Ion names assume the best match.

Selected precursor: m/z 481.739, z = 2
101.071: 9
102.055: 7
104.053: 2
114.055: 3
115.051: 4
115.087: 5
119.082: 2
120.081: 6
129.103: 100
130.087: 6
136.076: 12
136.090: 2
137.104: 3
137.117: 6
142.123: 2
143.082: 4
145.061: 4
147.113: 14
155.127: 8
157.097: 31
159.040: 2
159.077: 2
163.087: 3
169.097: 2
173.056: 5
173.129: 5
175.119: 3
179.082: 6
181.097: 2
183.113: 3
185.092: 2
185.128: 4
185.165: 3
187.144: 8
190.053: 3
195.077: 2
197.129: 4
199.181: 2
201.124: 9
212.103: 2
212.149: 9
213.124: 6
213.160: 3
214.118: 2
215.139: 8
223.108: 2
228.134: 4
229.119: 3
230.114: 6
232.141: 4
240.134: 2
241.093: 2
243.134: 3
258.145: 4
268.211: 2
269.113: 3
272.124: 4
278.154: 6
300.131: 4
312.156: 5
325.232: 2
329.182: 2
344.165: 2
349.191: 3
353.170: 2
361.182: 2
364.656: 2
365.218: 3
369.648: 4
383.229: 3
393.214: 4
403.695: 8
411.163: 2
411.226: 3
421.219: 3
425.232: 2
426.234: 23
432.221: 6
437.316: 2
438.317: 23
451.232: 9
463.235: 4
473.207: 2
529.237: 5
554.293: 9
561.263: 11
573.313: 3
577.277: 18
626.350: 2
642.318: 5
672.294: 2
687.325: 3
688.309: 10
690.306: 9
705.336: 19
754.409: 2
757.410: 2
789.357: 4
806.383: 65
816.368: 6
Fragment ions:
147.113  y1 +K
278.154  y2 +M
349.191  y3 +A
463.235  y4 +N
577.277  y5 +N
705.336  y6 +Q
353.170  y6(2+)
806.383  y7 +T
403.695  y7(2+)
157.097  b1 +(+43.01)-I
258.145  b2 +T
816.368  b7
130.087  y1-NH3
688.309  y6-NH3
789.357  y7-NH3
240.134  b2-H2O
129.103  a1
212.103  int TQ-H2O
230.114  int TQ
300.131  int NNA
101.071  Imm-Q
104.053  Imm-M
Rank 1: (+43.01)-ITQNNAMK
Confidence: 0.99
Protein match: U1 small nuclear ribonucleoprotein A (SNRPA, P09012)
Residues: 269-276

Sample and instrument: The sample was obtained from Homo sapiens. Experimental condition: material: cells; strain: 143B.TK- and its rho0 derivative (mixed); method: SILAC labelling, Q Exactive; silac mix: rho0 cells versus parental 143B.TK- cells. The peptides come from proteins digested with trypsin. Dissociation method: HCD.